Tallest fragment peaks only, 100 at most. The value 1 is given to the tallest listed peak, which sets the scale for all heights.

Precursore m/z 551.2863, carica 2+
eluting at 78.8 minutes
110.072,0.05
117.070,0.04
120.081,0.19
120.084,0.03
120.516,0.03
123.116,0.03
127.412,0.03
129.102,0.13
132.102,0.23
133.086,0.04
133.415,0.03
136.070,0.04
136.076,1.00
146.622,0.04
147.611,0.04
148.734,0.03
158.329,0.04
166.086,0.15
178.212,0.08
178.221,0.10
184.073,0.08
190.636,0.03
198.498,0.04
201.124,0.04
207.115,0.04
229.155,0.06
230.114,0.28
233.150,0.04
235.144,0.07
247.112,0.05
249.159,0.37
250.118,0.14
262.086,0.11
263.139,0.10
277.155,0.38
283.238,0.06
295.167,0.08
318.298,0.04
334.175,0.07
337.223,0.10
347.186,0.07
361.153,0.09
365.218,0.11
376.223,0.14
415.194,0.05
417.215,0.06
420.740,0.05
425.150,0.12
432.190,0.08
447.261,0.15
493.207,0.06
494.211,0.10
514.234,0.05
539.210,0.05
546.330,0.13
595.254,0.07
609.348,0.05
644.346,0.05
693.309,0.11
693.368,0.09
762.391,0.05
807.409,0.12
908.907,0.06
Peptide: IYVAVM[Oxidation]NYL, 99%
Modified residues: oxidation on M6
Formula: C52H80N10O14S
Precursor mass error: +0.4 ppm
Matched intensity: 53%
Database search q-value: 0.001
Annotated peaks:
  132.102 y1
  136.076 imm Y
  235.144 internal YV-CO
  247.112 internal VM[Oxidation]
  249.159 a2
  262.086 internal M[Oxidation]N
  263.139 internal YV
  277.155 b2
  295.167 y2
  334.175 internal YVA
  361.153 internal VM[Oxidation]N
  376.223 b3
  417.215 internal VAVM[Oxidation]
  425.150 internal M[Oxidation]NY
  432.190 internal AVM[Oxidation]N
  447.261 b4
  546.330 b5
  693.368 b6
  807.409 b7

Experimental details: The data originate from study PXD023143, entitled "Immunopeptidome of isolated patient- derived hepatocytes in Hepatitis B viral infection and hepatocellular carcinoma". Sample: Homo sapiens. Protease digestion: not performed. Instrument = Orbitrap Fusion Lumos; fragmentation = HCD.